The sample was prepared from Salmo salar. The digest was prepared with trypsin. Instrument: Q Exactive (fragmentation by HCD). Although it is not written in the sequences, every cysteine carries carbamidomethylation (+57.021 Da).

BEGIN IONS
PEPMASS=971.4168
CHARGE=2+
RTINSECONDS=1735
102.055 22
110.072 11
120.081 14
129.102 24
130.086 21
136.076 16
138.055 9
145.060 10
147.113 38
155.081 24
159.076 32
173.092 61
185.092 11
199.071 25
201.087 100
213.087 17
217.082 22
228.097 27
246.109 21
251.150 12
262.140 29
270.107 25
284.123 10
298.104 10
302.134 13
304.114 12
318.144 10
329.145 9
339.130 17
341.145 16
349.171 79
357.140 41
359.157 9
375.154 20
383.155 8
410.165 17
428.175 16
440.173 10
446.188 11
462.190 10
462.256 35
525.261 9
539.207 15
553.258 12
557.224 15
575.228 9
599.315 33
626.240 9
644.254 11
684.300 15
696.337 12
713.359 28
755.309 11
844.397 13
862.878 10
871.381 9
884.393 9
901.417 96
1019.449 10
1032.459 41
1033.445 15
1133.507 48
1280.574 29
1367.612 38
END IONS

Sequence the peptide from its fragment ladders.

The 2+ precursor ion, m/z 971.4168, has neutral mass 1940.819 Da.

y ions, from the C-terminus, starting at water plus a proton (19.018):
y1 147.113: +128.095 = K
y2 262.140: +115.027 = D
y3 349.171: +87.031 = S
y4 462.256: +113.085 = L/I
y5 599.315: +137.059 = H
y6 713.359: +114.044 = N
y7 844.397: +131.038 = M
y8 901.417: +57.020 = G
y9 1032.459: +131.042 = M
y10 1133.507: +101.048 = T
y11 1280.574: +147.067 = F
y12 1367.612: +87.038 = S
How far from the last y ion to MH+? 574.21 = a gap of unknown composition

The b ions, taken from the N-terminus, build up from a proton (1.007):
b2 201.087: +200.080 = tentatively A + E, order unknown
b3 302.134: +101.047 = T
b4 359.157: +57.023 = G
b5 446.188: +87.031 = S
b6 575.228: +129.040 = E

Combined: [gap 200.080]TGSESFTMGMNHLSDK. These steps give only the mass of each gap. Each L may be isoleucine.

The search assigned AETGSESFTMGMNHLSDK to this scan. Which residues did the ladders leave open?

AE weighs 200.080, for the gap of 200.080.
Whole peptide: calculated 1940.824 Da, measured 1940.819.

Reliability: 0.99
Peak identities:
102.055,Imm-E
110.072,Imm-H
120.081,Imm-F
129.102,y(1)-H2O
130.086,y(1)-NH3
145.060,GS internal
147.113,y(1)
159.076,TG internal
173.092,a(2)
199.071,SE-H2O internal
201.087,b(2)
217.082,SE internal
228.097,TGS-H2O internal
246.109,TGS internal
251.150,HL internal
262.140,y(2)
284.123,b(3)-H2O
302.134,b(3)
304.114,SES internal
341.145,b(4)-H2O
349.171,y(3)
359.157,b(4)
375.154,ETGS internal
428.175,b(5)-H2O
440.173,GMNH internal
446.188,b(5)
462.256,y(4)
557.224,b(6)-H2O
575.228,b(6)
599.315,y(5)
644.254,b(7)-H2O
684.300,y(12)²⁺
696.337,y(6)-NH3
713.359,y(6)
844.397,y(7)
871.381,y(16)²⁺
884.393,y(8)-NH3
901.417,y(8)
1032.459,y(9)
1133.507,y(10)
1280.574,y(11)
1367.612,y(12)